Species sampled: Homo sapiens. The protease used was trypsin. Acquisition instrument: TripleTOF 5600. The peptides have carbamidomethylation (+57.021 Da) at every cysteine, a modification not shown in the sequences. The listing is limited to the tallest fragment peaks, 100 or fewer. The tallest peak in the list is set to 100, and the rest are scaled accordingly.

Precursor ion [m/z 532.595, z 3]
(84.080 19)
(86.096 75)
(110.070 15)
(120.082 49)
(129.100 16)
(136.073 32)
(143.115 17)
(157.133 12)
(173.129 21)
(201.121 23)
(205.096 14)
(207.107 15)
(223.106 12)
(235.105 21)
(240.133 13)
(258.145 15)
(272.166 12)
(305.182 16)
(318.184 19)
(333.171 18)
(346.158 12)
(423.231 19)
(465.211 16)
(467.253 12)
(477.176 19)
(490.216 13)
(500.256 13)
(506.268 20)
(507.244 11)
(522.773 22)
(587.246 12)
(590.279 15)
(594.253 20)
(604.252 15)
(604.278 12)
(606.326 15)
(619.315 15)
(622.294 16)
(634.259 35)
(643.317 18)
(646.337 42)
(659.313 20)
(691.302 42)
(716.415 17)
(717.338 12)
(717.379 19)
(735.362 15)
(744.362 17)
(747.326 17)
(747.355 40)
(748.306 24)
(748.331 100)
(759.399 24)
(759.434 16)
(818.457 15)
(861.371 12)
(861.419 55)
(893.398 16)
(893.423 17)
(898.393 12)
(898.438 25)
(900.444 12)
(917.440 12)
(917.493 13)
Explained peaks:
y7	748.33
immonium L/I	86.10
y8	861.42
y6	691.30
immonium Y	136.07
b2	201.12
a2	173.13
y5	594.25
immonium K-NH3	84.08
y3	305.18
y4	465.21
b6	622.29
b7	735.36
y6(2+)	346.16
b6-H2O	604.28
Putative peptide: TVSYNGILGPECGTK (0.99)
Mods: only the fixed ones; Calculated monoisotopic mass: 1594.7661 Da; Matched intensity: 35%; Bonds covered: 8 of 14; Source protein: Protein-glutamine gamma-glutamyltransferase 2 (TGM2, P21980); Protein positions: 513-527; Protein's organism: Homo sapiens; Neutral mass: 1594.763 Da